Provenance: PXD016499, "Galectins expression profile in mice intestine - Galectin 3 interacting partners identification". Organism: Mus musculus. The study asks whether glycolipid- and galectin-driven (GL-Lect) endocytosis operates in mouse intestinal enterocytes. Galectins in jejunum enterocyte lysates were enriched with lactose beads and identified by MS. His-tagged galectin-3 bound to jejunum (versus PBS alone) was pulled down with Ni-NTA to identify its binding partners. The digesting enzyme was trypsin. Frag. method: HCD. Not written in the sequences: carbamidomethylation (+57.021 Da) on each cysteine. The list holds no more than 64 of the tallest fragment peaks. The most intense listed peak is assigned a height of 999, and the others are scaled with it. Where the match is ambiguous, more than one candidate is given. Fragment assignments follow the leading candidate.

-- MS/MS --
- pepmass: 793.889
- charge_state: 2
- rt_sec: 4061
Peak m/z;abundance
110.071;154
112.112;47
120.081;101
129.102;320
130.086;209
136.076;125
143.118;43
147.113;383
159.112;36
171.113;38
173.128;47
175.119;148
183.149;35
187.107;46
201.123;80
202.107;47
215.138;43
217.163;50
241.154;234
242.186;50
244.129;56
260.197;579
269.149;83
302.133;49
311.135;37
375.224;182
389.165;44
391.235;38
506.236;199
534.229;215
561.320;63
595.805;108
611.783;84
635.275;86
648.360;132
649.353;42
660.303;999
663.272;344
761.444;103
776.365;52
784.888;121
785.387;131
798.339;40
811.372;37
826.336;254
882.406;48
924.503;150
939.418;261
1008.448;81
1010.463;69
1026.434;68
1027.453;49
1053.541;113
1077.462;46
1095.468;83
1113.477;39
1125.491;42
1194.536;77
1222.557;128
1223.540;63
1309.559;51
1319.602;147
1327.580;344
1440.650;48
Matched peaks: 147.113 (y1), 260.197 (y2), 375.224 (y3), 561.320 (y5), 648.360 (y6), 761.444 (y7), 924.503 (y8), 1053.541 (y9), 595.805 (y10++), 534.229 (b5), 663.272 (b6), 826.336 (b7), 939.418 (b8), 1113.477 (b10), 1327.580 (b12), 1440.650 (b13), 129.102 (y1-H2O), 130.086 (y1-NH3), 242.186 (y2-H2O), 1008.448 (b9-H2O), 1095.468 (b10-H2O), 1194.536 (b11-H2O), 1309.559 (b12-H2O), 506.236 (a5), 635.275 (a6), 798.339 (a7), 784.888 (prec-H2O++), 143.118 (int. GI-CO), 159.112 (int. SV-CO), 171.113 (int. GI), 173.128 (int. LS-CO), 187.107 (int. SV), 201.123 (int. LS), 302.133 (int. SVD), 389.165 (int. SSVD), 110.071 (imm. H), 136.076 (imm. Y), 785.387 (prec-H2O++ isotope)
Proposed sequence: (-17.03)-QGIDHEYLSSVDLK (99%)
Mods: cyclisation to pyroglutamate on the N-terminus; Theoretical neutral mass: 1585.7624 Da; Backbone bonds with an ion: 10 of 13; Protein: Peroxisomal sarcosine oxidase (Pipox, Q9D826); Observed mass: 1585.763 Da; Stretches of unproven order: Q1-D4